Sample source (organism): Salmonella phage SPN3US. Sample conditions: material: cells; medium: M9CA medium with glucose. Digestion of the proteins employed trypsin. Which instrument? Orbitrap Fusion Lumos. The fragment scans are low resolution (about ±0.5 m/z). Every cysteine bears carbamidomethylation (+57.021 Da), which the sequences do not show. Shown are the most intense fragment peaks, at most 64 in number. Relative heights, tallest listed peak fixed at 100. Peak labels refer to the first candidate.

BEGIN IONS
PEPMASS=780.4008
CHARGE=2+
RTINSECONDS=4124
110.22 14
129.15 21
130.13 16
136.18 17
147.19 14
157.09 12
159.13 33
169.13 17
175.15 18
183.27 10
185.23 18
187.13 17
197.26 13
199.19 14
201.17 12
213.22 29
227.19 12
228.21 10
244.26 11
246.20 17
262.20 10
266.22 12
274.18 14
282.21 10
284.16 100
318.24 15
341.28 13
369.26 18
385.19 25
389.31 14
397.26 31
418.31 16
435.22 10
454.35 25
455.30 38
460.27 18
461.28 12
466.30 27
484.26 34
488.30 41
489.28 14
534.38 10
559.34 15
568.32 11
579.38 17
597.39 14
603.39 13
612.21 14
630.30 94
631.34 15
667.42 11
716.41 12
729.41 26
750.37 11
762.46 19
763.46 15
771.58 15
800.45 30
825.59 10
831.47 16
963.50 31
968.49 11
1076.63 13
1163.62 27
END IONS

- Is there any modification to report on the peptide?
  No, there is none to report.

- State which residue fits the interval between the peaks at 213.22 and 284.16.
  Here the gap is 70.94, a match for alanine (A) with its residue mass of 71.04.

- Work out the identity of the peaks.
  y1 +K 147.19 | y2 +V 246.20 | y4 +GD 418.31 | y6 +PD 630.30 | y7 +V 729.41 | y8 +A 800.45 | y9 +Y 963.50 | y10 +L 1076.63 | y11 +S 1163.62 | b2 +DP 213.22 | b3 +A 284.16 | b4 +L 397.26 | b5 +S 484.26 | b6 +L 597.39 | b8 +YA 831.47 | y1-H2O 129.15 | b3-H2O 266.22 | b5-H2O 466.30 | b6-H2O 579.38 | a4 369.26 | p-H2O^2 771.58 | Y immonium 136.18 | y6 M+1 631.34

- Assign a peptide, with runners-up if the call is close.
  DPALSLYAVPDGDVK, confident

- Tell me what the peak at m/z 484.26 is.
  m/z 484.26 is identified as b5, representing the first 5 residues (DPALS), charge 1+.